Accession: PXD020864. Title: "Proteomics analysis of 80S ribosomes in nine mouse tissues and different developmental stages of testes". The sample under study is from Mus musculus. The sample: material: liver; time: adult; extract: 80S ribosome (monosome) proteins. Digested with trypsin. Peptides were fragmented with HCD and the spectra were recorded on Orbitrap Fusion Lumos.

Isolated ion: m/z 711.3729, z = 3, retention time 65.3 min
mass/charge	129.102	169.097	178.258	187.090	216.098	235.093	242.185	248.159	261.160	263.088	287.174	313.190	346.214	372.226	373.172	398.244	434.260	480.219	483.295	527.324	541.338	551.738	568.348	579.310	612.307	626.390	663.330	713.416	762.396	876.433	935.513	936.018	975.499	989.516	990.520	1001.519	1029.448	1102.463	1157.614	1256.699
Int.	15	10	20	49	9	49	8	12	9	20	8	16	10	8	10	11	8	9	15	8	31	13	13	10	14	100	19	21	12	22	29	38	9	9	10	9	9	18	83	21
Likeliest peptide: MMSN(deam)GILKVPAINVNDSVTK [85%]
Formula: C91H158N24O30S2
Precursor error: -2.3 ppm
Explained intensity: 45%
Bond coverage: 8 of 19
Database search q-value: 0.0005
Neutral mass: 2131.097 Da
Fragment assignments: y11 (1157.614), a2 (235.093), y18(2+) M+1 (936.018), y18(2+) (935.513), b8 (876.433), b2 (263.088), y6 (663.330), y1-H2O (129.102), y7 (762.396), y2 (248.159), y11(2+) (579.310), internal SN(deam)GI (373.172), y9 M+1 (990.520), y9 (989.516), b9 (975.499), y4 (434.260)